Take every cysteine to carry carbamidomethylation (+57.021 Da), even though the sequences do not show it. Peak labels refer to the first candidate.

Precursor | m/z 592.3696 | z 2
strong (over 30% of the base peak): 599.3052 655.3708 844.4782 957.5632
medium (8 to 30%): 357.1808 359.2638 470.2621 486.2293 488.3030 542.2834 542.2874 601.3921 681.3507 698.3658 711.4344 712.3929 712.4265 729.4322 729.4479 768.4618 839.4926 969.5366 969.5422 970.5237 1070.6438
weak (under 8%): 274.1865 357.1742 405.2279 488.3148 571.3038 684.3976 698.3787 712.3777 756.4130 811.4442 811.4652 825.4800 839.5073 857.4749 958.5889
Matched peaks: y3 +LVK 359.2638 | y4 +E 488.3030 | y5 +I 601.3921 | y6 +Q 729.4479 | y7 +D 844.4782 | y8 +L 957.5632 | y9 +L 1070.6438 | b7 825.4800 | y6-H2O 711.4344 | y6-NH3 712.4265 | int(LDQ) 357.1742 | int(LLDQ) 470.2621
Ranking:
* LLLDQIELVK, probability 99%
Formula: C55H98N12O16; Precursor mass error: +1.9 ppm; Share of listed intensity explained: 48%; Backbone bonds with an ion: 7 of 9; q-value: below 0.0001; Precursor neutral mass: 1182.725 Da
Likely co-fragmented peptide: DVMAILHMVR [z=2] - y2 274.1865 | y3 405.2279 | y4 542.2874 | y5 655.3708 | y7 839.4926

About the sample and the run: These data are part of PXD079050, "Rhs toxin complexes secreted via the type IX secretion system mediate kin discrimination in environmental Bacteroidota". Sample: Chryseobacterium nematophagum. Enzyme: trypsin. For these measurements the instrument was timsTOF HT.